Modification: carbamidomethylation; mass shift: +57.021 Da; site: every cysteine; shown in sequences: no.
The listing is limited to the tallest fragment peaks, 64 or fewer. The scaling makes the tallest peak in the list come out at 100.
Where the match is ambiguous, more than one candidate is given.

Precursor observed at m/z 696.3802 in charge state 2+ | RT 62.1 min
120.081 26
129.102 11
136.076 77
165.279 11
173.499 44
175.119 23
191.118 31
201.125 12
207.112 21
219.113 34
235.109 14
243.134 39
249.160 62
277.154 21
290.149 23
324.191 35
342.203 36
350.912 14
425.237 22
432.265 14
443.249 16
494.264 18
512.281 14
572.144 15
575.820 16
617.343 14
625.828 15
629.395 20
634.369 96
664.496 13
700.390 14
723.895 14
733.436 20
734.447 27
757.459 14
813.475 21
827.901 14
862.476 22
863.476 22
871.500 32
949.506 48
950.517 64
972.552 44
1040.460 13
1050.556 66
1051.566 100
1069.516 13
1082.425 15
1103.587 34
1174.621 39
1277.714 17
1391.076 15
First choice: [Formyl]-ITVTSEVPFSKR
Certainty: probable
PTMs: formylation on the N-terminus | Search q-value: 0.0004 | Neutral mass: 1390.746 Da | Residues whose order the peaks leave open: I1-T2, P8-K11
What each peak is:
120.081 26 imm F
129.102 11 ?
136.076 77 ?
165.279 11 ?
173.499 44 ?
175.119 23 y1
191.118 31 ?
201.125 12 ?
207.112 21 ?
219.113 34 ?
235.109 14 ?
243.134 39 b2
249.160 62 ?
277.154 21 ?
290.149 23 ?
324.191 35 b3-18
342.203 36 b3
350.912 14 ?
425.237 22 b4-18
432.265 14 ?
443.249 16 b4
494.264 18 ?
512.281 14 ?
572.144 15 ?
575.820 16 ?
617.343 14 y5-17
625.828 15 ?
629.395 20 ?
634.369 96 y5
664.496 13 ?
700.390 14 ?
723.895 14 ?
733.436 20 y6
734.447 27 ?
757.459 14 ?
813.475 21 ?
827.901 14 ?
862.476 22 y7
863.476 22 y7 isotope
871.500 32 ?
949.506 48 y8
950.517 64 ?
972.552 44 ?
1040.460 13 ?
1050.556 66 y9
1051.566 100 ?
1069.516 13 ?
1082.425 15 ?
1103.587 34 ?
1174.621 39 ?
1277.714 17 ?
1391.076 15 ?

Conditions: The analysed material came from Mus musculus. Recorded for this sample: strain: CD-1 IGS. Digestion: trypsin. Acquired on Orbitrap Fusion.